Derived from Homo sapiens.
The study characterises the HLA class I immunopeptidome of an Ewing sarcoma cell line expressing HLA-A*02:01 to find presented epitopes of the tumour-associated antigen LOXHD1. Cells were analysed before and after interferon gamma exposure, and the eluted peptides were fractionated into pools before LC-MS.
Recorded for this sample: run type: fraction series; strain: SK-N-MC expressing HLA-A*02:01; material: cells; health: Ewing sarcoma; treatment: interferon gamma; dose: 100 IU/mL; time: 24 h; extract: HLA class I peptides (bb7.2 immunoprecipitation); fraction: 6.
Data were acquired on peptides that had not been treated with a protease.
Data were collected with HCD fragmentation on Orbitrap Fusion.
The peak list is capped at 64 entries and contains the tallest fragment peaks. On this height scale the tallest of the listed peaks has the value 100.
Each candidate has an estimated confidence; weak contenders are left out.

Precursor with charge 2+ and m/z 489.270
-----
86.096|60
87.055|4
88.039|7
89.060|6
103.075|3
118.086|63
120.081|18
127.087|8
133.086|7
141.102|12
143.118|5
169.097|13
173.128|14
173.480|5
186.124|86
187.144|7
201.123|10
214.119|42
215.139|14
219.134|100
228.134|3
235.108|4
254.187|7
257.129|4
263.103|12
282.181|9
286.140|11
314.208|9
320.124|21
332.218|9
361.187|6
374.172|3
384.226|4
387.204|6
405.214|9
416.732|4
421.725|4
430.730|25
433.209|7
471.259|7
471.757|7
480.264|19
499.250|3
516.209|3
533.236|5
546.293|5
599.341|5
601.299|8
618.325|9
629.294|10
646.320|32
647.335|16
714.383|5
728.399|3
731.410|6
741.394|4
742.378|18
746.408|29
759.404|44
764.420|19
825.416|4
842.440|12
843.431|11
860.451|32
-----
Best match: NVFDGLLTV [99%]
Modifications: none; Theoretical neutral mass: 976.5229 Da; Matched intensity: 78%; Bonds covered: 6 of 8; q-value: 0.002; Residues the ladder does not order: N1-V2, D4-G5
Peaks accounted for: imm(L/I) 86.096; a(1)+ 87.055; imm(D) 88.039; y(1)+ 118.086; imm(F) 120.081; a(2)+ 186.124; int. LT-CO 187.144; y(2)-H2O+ 201.123; b(2)+ 214.119; int. LT 215.139; y(2)+ 219.134; int. FD-CO 235.108; int. FD 263.103; int. DGL 286.140; y(3)-H2O+ 314.208; int. FDG 320.124; y(3)+ 332.218; b(3)+ 361.187; int. FDGL 433.209; parent-H2O++ 480.264; b(5)-NH3+ 516.209; b(5)+ 533.236; y(6)-H2O+ 599.341; a(6)+ 618.325; b(6)-NH3+ 629.294; b(6)+ 646.320; a(7)+ 731.410; b(7)-H2O+ 741.394; b(7)-NH3+ 742.378; y(7)-H2O+ 746.408; b(7)+ 759.404; y(7)+ 764.420; b(8)-H2O+ 842.440; b(8)-NH3+ 843.431; b(8)+ 860.451